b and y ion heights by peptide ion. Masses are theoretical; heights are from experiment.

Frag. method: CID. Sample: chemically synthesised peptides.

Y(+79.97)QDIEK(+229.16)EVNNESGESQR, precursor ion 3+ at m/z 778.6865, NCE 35
[303.178,2.00] y2
[332.156,1.00] y6^2
[372.096,28.00] b2
[390.210,15.00] y3
[453.699,2.00] y8^2
[487.122,31.01] b3
[510.721,3.00] y9^2
[519.252,6.00] y4
[543.757,9.00] b6^2
[560.255,6.00] y10^2
[576.274,29.00] y5
[600.207,18.01] b4
[608.278,29.00] b7^2
[624.776,2.00] y11^2
[657.813,56.98] b8^2
[663.306,75.00] y6
[714.834,32.01] b9^2
[729.249,28.00] b5
[792.348,18.01] y7
[803.405,42.99] y12^2
[836.377,28.00] b11^2
[867.926,71.00] y13^2
[879.893,8.00] b12^2
[906.391,32.01] y8
[908.404,5.00] b13^2
[924.468,29.00] y14^2
[972.925,12.00] b14^2
[981.982,68.99] y15^2
[1016.441,4.00] b15^2
[1020.434,100.00] y9
[1046.011,3.00] y16^2
[1080.470,7.00] b16^2
[1086.507,7.00] b6
[1119.503,22.00] y10
[1215.550,8.00] b7
[1248.545,9.00] y11
[1314.618,7.00] b8
[1428.661,2.00] b9

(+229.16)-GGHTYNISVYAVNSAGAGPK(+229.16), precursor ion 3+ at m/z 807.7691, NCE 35
[344.213,2.00] b2
[376.276,8.00] y1
[430.217,1.00] b6^2
[473.328,35.01] y2
[486.759,2.00] b7^2
[515.298,3.00] y9^2
[530.350,54.00] y3
[579.809,3.00] b9^2
[601.387,13.00] y4
[632.348,1.00] y11^2
[658.409,32.01] y5
[661.341,12.00] b10^2
[681.883,1.00] y12^2
[696.859,37.01] b11^2
[729.446,9.00] y6
[745.383,1.00] b5
[746.393,23.00] b12^2
[781.941,18.01] y14^2
[816.478,6.00] y7
[838.962,1.00] y15^2
[846.931,20.00] b14^2
[859.426,2.00] b6
[882.449,14.00] b15^2
[910.960,37.01] b16^2
[930.521,7.00] y8
[946.479,100.00] b17^2
[972.510,2.00] b7
[974.989,60.99] b18^2
[1023.516,2.00] b19^2
[1029.589,3.00] y9
[1100.626,2.00] y10
[1158.610,3.00] b9
[1321.674,1.00] b10
[1392.711,1.00] b11
[1491.779,1.00] b12

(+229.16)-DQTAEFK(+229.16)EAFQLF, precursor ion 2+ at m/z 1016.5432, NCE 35
[345.197,7.00] b1
[473.256,3.00] b2
[574.303,3.00] b3
[639.858,4.00] b7^2
[645.341,4.00] b4
[704.380,22.00] b8^2
[739.898,18.01] b9^2
[754.377,2.00] y6
[774.383,9.00] b5
[780.419,1.00] y11^2
[813.432,30.00] b10^2
[844.448,3.00] y12^2
[877.462,100.00] b11^2
[921.452,7.00] b6
[934.004,49.00] b12^2
[1111.635,3.00] y7
[1258.703,6.00] y8
[1278.709,3.00] b7
[1387.746,2.00] y9
[1407.752,3.00] b8
[1458.783,3.00] y10
[1478.789,2.00] b9
[1559.831,2.00] y11
[1625.858,2.00] b10
[1687.889,3.00] y12

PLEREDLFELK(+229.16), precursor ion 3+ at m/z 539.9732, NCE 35
[211.144,3.00] b2
[245.184,4.00] y2^2
[248.648,2.00] b4^2
[309.705,2.00] y3^2
[313.169,1.00] b5^2
[340.187,2.00] b3
[370.682,7.00] b6^2
[376.276,85.01] y1
[383.239,9.00] y4^2
[427.224,12.00] b7^2
[439.781,2.00] y5^2
[489.360,64.01] y2
[496.288,6.00] b4
[497.295,3.00] y6^2
[500.759,18.99] b8^2
[565.280,100.00] b9^2
[618.402,34.01] y3
[621.822,56.01] b10^2
[625.330,4.00] b5
[639.866,2.00] y8^2
[704.388,16.00] y9^2
[740.357,4.00] b6
[760.930,3.00] y10^2
[765.471,4.00] y4
[853.441,17.00] b7
[878.555,2.00] y5
[1000.510,8.00] b8
[1129.552,6.00] b9

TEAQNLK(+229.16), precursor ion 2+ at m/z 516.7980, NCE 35
[231.098,14.00] b2
[302.135,9.00] b3
[366.234,6.00] y4^2
[376.276,100.00] y1
[401.753,40.99] y5^2
[430.193,12.00] b4
[466.274,2.00] y6^2
[489.360,29.00] y2
[544.236,8.00] b5
[603.403,43.99] y3
[657.320,24.00] b6
[731.461,12.00] y4
[802.498,18.01] y5

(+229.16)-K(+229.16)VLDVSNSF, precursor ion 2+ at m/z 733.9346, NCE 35
[253.118,1.00] y2
[457.807,100.00] b4^2
[507.342,14.00] b5^2
[550.858,11.00] b6^2
[553.262,1.00] y5
[587.428,6.00] b1
[607.879,54.00] b7^2
[651.395,58.98] b8^2
[686.497,5.00] b2
[799.581,5.00] b3
[914.608,12.00] b4
[1013.676,9.00] b5
[1100.708,5.00] b6
[1214.751,2.00] b7

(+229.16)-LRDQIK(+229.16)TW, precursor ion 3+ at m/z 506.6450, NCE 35
[205.097,2.00] y1
[250.181,1.00] b2^2
[306.145,4.00] y2
[307.695,100.00] b3^2
[371.724,4.00] b4^2
[388.747,1.00] y4^2
[428.266,2.00] b5^2
[606.895,5.00] b6^2
[614.382,2.00] b3
[657.419,3.00] b7^2
[663.403,7.00] y3
[776.487,2.00] y4
[904.545,18.01] y5

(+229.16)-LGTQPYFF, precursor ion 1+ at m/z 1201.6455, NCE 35
[343.254,3.00] b1
[400.276,7.00] b2
[501.323,17.00] b3
[573.271,7.00] y4
[629.382,100.00] b4
[701.329,1.00] y5
[726.435,5.00] b5
[889.498,52.00] b6
[1036.567,93.99] b7

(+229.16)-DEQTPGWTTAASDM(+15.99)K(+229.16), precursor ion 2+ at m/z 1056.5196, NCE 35
[345.197,21.42] b1
[376.276,14.28] y1
[474.240,23.80] b2
[523.311,40.48] y2
[602.298,45.24] b3
[638.338,4.76] y3
[656.824,4.76] y10^2
[703.346,100.00] b4
[705.350,7.14] y11^2
[725.370,14.28] y4
[796.407,14.28] y5
[800.399,2.38] b5
[857.420,7.14] b6
[867.444,7.14] y6
[968.492,21.42] y7
[1043.500,23.80] b7
[1069.540,14.28] y8
[1144.547,11.90] b8
[1245.595,4.76] b9
[1255.619,7.14] y9
[1312.641,7.14] y10
[1316.632,14.28] b10
[1387.669,14.28] b11
[1409.693,71.44] y11
[1474.701,7.14] b12
[1510.741,7.14] y12
[1589.728,64.31] b13
[1638.799,7.14] y13
[1767.842,4.76] y14

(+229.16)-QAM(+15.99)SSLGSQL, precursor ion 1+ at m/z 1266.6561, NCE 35
[358.229,6.90] b1
[429.266,22.99] b2
[517.298,1.15] y5
[576.301,13.79] b3
[604.330,1.15] y6
[663.333,19.54] b4
[691.362,2.30] y7
[750.365,40.23] b5
[838.398,4.60] y8
[863.449,63.23] b6
[909.435,8.04] y9
[920.471,42.53] b7
[1007.503,49.41] b8
[1135.562,100.00] b9

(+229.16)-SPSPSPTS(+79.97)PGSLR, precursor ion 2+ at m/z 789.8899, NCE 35
[288.203,1.00] y2
[317.202,13.00] b1
[375.235,4.00] y3
[414.255,3.00] b2
[432.257,4.00] y4
[447.708,1.00] y8^2
[501.287,9.00] b3
[529.309,100.00] y5
[583.266,4.00] y11^2
[598.340,4.00] b4
[631.792,2.00] y12^2
[685.372,13.00] b5
[696.308,8.00] y6
[782.425,4.00] b6
[797.355,2.00] y7
[883.472,4.00] b7
[894.408,7.00] y8
[981.440,4.00] y9
[1050.471,3.00] b8
[1078.493,8.00] y10
[1147.523,5.00] b9
[1165.525,5.00] y11
[1204.545,4.00] b10
[1262.578,13.00] y12
[1404.661,4.00] b12

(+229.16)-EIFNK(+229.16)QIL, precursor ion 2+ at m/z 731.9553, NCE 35
[359.213,15.00] b1
[472.297,10.00] b2
[545.837,14.00] b5^2
[609.866,100.00] b6^2
[619.365,8.00] b3
[666.408,47.00] b7^2
[844.545,9.00] y5
[991.614,16.00] y6
[1090.666,2.00] b5
[1104.698,12.00] y7

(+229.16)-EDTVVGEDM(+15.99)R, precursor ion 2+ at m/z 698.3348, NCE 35
[322.154,26.00] y2
[359.213,4.00] b1
[437.181,4.00] y3
[474.240,31.01] b2
[575.287,4.00] b3
[623.245,6.00] y5
[674.356,12.00] b4
[722.314,4.00] y6
[773.424,16.00] b5
[821.382,2.00] y7
[830.446,4.00] b6
[922.430,16.00] y8
[959.488,13.00] b7
[1037.457,3.00] y9
[1074.515,100.00] b8
[1221.551,2.00] b9

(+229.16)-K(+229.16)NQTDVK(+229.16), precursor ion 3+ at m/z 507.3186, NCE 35
[188.642,2.00] y1^2
[294.218,3.00] b1^2
[351.239,9.00] b2^2
[376.276,18.01] y1
[415.268,18.01] b3^2
[465.792,12.00] b4^2
[467.264,2.00] y6^2
[475.344,71.00] y2
[523.306,100.00] b5^2
[572.840,14.00] b6^2
[587.428,4.00] b1
[590.371,11.00] y3
[691.419,10.00] y4
[701.471,2.00] b2
[819.477,2.00] y5
[829.530,1.00] b3
[933.520,4.00] y6
[1045.604,3.00] b5
[1144.673,1.00] b6